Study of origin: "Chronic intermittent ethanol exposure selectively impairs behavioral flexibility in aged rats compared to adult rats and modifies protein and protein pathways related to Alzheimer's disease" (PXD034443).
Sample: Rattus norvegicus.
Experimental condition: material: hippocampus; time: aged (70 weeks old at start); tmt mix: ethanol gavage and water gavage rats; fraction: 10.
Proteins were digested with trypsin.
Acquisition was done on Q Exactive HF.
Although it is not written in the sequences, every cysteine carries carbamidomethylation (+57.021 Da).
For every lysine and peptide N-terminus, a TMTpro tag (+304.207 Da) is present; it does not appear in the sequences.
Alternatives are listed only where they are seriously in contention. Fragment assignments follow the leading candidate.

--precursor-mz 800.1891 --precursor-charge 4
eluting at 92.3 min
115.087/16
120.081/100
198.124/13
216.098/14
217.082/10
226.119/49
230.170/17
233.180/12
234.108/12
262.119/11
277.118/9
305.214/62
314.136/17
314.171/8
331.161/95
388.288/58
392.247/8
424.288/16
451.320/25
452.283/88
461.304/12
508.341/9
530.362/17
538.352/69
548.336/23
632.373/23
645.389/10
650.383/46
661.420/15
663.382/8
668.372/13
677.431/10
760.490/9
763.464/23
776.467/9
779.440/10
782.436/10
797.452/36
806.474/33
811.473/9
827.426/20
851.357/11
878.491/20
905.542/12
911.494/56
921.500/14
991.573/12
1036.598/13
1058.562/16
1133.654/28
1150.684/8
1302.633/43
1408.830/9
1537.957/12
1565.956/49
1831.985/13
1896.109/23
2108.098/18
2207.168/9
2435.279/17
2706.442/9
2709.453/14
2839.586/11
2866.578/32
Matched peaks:
y2 234.108
y3 331.161
y4 763.464
y5 878.491
y6 991.573
y11 1896.109
b1 452.283
b3 650.383
b4 797.452
b5 911.494
b6 1058.562
b8 1302.633
b10 1831.985
b12 2108.098
b13 2207.168
b15 2435.279
y2-H2O 216.098
y2-NH3 217.082
y3-NH3 314.136
b3-H2O 632.373
b4-H2O 779.440
a1 424.288
internal PQ-CO 198.124
internal PQ 226.119
internal FN 262.119
internal FE 277.118
internal PK 530.362
internal DK 548.336
internal DPK 645.389
internal LDK 661.420
internal PKF 677.431
internal VLDK 760.490
internal PKFE 806.474
internal PKFEV 905.542
immonium F 120.081
intact tag 305.214
Possible identities:
#1 FPTFNFEDPKFEVLDKPQS - firm, 99%
Mods: only the fixed ones
Formula: C132[13C]21H228N26[15N]6O41
Precursor mass error: +0.2 ppm
Explained intensity: 66%
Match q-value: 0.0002
From protein: ATP synthase peripheral stalk subunit F6, mitochondrial (Atp5pf, P21571)
Position in protein: 90-108
Organism: Rattus norvegicus